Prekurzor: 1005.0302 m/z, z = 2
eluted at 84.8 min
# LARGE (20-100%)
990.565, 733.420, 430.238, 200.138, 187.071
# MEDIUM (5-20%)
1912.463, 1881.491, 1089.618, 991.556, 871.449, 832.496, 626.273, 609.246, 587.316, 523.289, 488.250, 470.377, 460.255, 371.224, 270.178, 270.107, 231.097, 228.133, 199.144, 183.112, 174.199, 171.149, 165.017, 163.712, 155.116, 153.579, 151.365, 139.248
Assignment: QVGETEYLVSAVPLGGYVK
Confidence: 0.90
Other possibilities: none found
Molecular formula: C92H145N21O29 | Calculated monoisotopic mass: 2008.0517 Da | Precursor error: -2.9 ppm | Matched intensity: 52% | Cleavages seen: 6 of 18 | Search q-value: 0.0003 | Protein's organism: Nitrospira moscoviensis | Precursor neutral mass: 2008.046 Da
Assigned peaks: 733.420 y7 | 200.138 a2 | 990.565 y10 | 187.071 internal GE | 523.289 y5 | 1089.618 y11 | 587.316 internal PLGGYV | 832.496 y8 | 228.133 b2 | 488.250 internal PLGGY | 231.097 internal ET | 626.273 b6-H2O

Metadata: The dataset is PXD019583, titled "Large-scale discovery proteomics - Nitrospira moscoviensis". Sample organism: Nitrospira moscoviensis. The sample: run type: fraction series; strain: M-1; genome: NZ_CP011801.1; material: cells; medium: NOB mineral salts medium with nitrite; setting: membrane bioreactor, steady state; extract: soluble protein fraction, high pH reversed-phase fractionated; fraction: high pH fraction 5. The enzyme used for digestion was trypsin. What were the spectra measured on? Q Exactive.